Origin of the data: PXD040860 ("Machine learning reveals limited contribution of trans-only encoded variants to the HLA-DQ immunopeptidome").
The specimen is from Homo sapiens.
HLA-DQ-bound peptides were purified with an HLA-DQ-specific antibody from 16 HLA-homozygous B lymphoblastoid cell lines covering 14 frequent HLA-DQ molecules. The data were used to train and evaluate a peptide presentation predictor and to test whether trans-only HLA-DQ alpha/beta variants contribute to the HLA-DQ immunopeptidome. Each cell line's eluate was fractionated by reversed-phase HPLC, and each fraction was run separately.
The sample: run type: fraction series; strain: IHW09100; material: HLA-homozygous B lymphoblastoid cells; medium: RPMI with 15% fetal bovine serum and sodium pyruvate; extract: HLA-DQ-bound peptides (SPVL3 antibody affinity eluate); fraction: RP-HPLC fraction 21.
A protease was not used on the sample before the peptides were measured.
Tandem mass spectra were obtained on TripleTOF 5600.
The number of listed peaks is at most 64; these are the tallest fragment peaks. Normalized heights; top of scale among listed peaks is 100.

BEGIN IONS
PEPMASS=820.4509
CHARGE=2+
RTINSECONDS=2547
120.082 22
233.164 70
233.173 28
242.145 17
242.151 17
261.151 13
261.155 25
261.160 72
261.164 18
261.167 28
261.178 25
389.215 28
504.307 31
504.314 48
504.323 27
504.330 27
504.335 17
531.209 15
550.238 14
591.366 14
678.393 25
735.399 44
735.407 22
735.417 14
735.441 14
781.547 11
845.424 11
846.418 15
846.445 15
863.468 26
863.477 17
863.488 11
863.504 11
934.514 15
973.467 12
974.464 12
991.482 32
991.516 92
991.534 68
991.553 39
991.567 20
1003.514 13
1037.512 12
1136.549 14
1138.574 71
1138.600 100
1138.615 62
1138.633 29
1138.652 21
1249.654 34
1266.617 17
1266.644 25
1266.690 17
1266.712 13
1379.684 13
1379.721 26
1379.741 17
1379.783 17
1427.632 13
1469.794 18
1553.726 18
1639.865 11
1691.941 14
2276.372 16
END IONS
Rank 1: QLLELEHQFKLNK
ID confidence: tentative
Competing matches: VAAKIYRNLYREGS (speculative)
More than one sequence is compatible with the scan.
Neutral mass: 1638.887 Da
Assignments for the first candidate: imm. F 120.082, b2+ 242.151, y2+ 261.155, b7-NH3+ 846.445, b7+ 863.468, b8+ 991.516, b9+ 1138.600, y9-H2O+ 1138.633, b10-NH3+ 1249.654, b10+ 1266.690, b11+ 1379.783